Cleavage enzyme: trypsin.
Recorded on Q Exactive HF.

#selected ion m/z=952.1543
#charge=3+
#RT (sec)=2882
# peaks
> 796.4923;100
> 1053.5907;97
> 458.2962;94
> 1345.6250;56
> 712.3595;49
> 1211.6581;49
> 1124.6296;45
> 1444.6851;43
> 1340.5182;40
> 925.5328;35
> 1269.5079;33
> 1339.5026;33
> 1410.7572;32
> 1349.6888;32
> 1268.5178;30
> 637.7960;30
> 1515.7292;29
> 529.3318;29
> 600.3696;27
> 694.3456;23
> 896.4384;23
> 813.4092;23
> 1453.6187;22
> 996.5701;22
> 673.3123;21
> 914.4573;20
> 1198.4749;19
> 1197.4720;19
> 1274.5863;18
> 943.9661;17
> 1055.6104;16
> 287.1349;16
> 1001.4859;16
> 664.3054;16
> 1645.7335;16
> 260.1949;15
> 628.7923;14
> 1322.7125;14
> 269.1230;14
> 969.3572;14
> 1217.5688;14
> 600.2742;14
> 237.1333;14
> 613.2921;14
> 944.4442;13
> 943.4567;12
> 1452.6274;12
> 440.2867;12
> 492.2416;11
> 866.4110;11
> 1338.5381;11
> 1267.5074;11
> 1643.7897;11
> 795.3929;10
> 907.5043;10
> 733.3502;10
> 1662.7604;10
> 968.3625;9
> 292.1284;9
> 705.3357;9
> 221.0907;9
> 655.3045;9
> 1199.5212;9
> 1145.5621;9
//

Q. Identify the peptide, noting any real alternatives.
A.
  HVSSTTVTTSSEGAVAQSAGAEPVAAPTLK, probability 0.99

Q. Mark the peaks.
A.
* 260.1949 = y2
* 458.2962 = y4
* 529.3318 = y5
* 600.3696 = y6
* 796.4923 = y8
* 925.5328 = y9
* 996.5701 = y10
* 1053.5907 = y11
* 1124.6296 = y12
* 1211.6581 = y13
* 1410.7572 = y15
* 237.1333 = b2
* 613.2921 = b6
* 712.3595 = b7
* 813.4092 = b8
* 914.4573 = b9
* 1001.4859 = b10
* 1217.5688 = b12
* 1274.5863 = b13
* 637.7960 = b13++
* 1345.6250 = b14
* 673.3123 = b14++
* 1444.6851 = b15
* 1515.7292 = b16
* 1643.7897 = b17
* 440.2867 = y4-H2O
* 694.3456 = b7-H2O
* 795.3929 = b8-H2O
* 896.4384 = b9-H2O
* 492.2416 = b10-H2O++
* 600.2742 = b12-H2O++
* 628.7923 = b13-H2O++
* 664.3054 = b14-H2O++
* 269.1230 = int(AQS-H2O)
* 287.1349 = int(AQS)